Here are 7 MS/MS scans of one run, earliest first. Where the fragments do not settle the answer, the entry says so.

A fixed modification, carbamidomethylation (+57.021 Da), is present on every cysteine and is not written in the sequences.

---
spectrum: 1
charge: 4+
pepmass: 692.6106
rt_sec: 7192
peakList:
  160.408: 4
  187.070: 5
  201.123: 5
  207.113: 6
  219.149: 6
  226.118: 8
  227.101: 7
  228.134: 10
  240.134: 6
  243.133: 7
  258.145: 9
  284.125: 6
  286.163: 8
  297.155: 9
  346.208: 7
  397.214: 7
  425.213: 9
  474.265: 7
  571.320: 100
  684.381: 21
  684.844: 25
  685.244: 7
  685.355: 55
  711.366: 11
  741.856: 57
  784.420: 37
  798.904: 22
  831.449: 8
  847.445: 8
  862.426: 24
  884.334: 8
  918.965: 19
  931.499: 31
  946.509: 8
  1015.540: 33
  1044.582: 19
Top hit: GEKPGEIKPETSDNLQLFVNPGAAQK (good)
Identified fragments: b2 at 187.070; b5-H2O^2 at 226.118; internal PE at 227.101; internal NL at 228.134; internal EI at 243.133; y2-NH3 at 258.145; internal PGE at 284.125; y6^2 at 286.163; b3-H2O at 297.155; y3 at 346.208; internal PGAAQ at 425.213; y5 at 474.265; y6 at 571.320; y7 at 685.355; b7 at 711.366; b14^2 at 741.856; b16^2 at 862.426; b17^2 at 918.965; y9 at 931.499; y10 at 1044.582

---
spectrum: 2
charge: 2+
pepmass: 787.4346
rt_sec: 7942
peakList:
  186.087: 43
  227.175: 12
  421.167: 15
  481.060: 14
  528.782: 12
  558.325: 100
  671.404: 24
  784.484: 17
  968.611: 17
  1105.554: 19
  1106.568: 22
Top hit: GQYEQAILLPNSLK (good)
Identified fragments: b2 at 186.087; internal IL at 227.175; y5 at 558.325; y6 at 671.404; y7 at 784.484; y9 at 968.611

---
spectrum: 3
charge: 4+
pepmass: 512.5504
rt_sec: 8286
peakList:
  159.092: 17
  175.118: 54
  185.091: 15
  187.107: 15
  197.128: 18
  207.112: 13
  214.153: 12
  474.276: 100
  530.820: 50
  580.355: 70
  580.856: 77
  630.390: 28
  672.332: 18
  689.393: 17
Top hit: QIYGLDVVVIPTHRPIAR (tentative)
Identified fragments: y1 at 175.118; a2 at 214.153; y8^2 at 474.276; y9^2 at 530.820; y10^2 at 580.355; y10^2 M+1 at 580.856; b6-H2O at 672.332

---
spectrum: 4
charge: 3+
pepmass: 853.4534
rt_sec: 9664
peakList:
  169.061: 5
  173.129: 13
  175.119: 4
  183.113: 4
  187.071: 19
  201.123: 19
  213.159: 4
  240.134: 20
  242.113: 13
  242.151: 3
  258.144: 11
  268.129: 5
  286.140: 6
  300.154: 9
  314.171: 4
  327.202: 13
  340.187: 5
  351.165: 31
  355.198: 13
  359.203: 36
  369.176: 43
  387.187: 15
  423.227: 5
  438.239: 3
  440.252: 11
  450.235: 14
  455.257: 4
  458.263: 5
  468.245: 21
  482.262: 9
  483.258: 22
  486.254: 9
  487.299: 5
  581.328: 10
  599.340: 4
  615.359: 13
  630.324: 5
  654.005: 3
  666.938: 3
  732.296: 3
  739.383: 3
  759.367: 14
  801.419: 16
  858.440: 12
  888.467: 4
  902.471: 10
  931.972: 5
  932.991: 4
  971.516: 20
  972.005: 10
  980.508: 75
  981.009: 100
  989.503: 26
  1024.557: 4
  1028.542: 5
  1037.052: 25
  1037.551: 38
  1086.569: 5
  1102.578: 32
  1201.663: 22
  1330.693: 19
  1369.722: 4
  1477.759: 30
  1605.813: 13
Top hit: EGVTVLPSGLQFEVLSTGEGAKPSR (firm)
Identified fragments: b2-H2O at 169.061; internal VT-CO at 173.129; y1 at 175.119; internal VT-H2O at 183.113; b2 at 187.071; internal VT at 201.123; internal VL at 213.159; internal PSG at 242.113; internal LQ at 242.151; a3 at 258.144; b3-H2O at 268.129; b3 at 286.140; internal LPSG at 355.198; y3 at 359.203; b4-H2O at 369.176; b4 at 387.187; a5 at 458.263; b5-H2O at 468.245; internal PSGLQ at 483.258; b5 at 486.254; y4 at 487.299; b6-H2O at 581.328; b6 at 599.340; y6 at 615.359; internal PSGLQF at 630.324; y14^2 at 739.383; y8 at 801.419; y17^2 at 888.467; y9 at 902.471; y18^2 at 931.972; y19-H2O^2 at 971.516; y19-NH3^2 at 972.005; y19^2 at 980.508; y19^2 M+1 at 981.009; y10 at 989.503; y20-NH3^2 at 1028.542; y20^2 at 1037.052; y20^2 M+1 at 1037.551; y11 at 1102.578; y12 at 1201.663; y13 at 1330.693; y14 at 1477.759; y15 at 1605.813

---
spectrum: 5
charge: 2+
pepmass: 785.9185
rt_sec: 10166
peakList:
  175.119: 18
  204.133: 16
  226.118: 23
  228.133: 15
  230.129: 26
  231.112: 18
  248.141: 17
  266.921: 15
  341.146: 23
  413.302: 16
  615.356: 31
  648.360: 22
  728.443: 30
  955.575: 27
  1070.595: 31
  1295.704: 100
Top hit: QFPQDNLLAAIQGR (good)
Identified fragments: y1 at 175.119; internal PQ at 226.118; internal NL at 228.133; a2 at 248.141; internal PQD at 341.146; y6 at 615.356; y12^2 at 648.360; y7 at 728.443; y9 at 955.575; y10 at 1070.595; y12 at 1295.704

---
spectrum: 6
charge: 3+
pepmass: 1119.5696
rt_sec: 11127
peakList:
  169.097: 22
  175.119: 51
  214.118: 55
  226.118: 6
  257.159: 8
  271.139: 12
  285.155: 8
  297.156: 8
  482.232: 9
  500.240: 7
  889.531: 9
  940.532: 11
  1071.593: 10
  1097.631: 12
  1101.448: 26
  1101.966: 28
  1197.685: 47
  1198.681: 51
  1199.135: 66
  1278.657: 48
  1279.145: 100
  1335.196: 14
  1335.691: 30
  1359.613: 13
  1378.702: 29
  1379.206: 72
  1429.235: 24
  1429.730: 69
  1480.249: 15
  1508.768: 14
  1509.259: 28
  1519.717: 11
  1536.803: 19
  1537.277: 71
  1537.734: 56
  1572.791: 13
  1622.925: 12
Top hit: AAAAGGTTSLCCPPYTRPVLDTPAVAELILDR (good)
Identified fragments: y1 at 175.119; b3 at 214.118; a4 at 257.159; internal AAAG at 271.139; b4 at 285.155; b7-H2O at 482.232; b7 at 500.240; y11 at 1197.685; y11 M+1 at 1198.681; y22^2 at 1278.657; y23^2 at 1335.196; y23^2 M+1 at 1335.691; y24^2 at 1378.702; y24^2 M+1 at 1379.206; y25^2 at 1429.235; y25^2 M+1 at 1429.730

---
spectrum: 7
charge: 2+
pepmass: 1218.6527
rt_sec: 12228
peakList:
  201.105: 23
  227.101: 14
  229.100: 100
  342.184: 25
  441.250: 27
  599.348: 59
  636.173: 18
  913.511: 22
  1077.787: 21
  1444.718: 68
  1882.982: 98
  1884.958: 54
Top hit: VIPMLPEVLSNGLCSLNPLVDR (tentative)
Identified fragments: internal PM-CO at 201.105; internal PE at 227.101; internal PM at 229.100; internal IPM at 342.184; b4 at 441.250; y5 at 599.348; y8 at 913.511; y13 at 1444.718; y17 at 1882.982

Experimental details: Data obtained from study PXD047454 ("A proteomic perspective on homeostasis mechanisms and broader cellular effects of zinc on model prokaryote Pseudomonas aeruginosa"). Sampled organism(s): Pseudomonas aeruginosa PAO1. Recorded for this sample: material: cells; medium: M9 minimal medium; time: 16 h (mid-log phase). Enzymatic digestion was performed using trypsin. The mass spectrometer used for acquisition was Q Exactive.